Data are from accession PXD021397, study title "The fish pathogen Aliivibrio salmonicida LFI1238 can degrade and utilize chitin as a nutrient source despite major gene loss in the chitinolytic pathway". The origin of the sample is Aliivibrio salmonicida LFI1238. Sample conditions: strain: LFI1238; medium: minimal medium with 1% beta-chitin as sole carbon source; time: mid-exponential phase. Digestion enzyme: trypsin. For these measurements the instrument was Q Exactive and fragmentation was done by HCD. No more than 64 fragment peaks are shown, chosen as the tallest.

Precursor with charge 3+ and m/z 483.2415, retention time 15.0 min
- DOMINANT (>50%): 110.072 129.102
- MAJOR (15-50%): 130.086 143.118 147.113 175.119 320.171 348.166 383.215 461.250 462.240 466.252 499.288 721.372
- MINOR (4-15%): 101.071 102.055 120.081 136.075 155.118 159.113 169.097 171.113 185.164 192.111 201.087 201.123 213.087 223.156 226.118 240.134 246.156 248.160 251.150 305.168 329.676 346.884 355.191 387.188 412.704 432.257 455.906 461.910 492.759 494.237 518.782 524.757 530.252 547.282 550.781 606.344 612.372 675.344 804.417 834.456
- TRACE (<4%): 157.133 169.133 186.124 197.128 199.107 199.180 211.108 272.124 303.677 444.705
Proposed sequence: LN(-17.03)HLVDDKM(+15.99)HAR
Confidence: moderate
Precursor neutral mass: 1446.703 Da
Fragment assignments:
  110.072 immonium H
  175.119 y1
  192.111 y3(2+)
  211.108 b2
  246.156 y2
  320.171 a3
  329.676 y5(2+)
  348.166 b3
  355.191 y6-CH4SO(2+)
  383.215 y3
  387.188 y6(2+)
  412.704 y7-CH4SO(2+)
  444.705 y7(2+)
  461.250 b4
  461.910 parent-CH4SO(3+)
  462.240 y8-CH4SO(2+)
  466.252 y4-CH4SO
  494.237 y8(2+)
  518.782 y9-CH4SO(2+)
  530.252 y4
  550.781 y9(2+)
  675.344 b6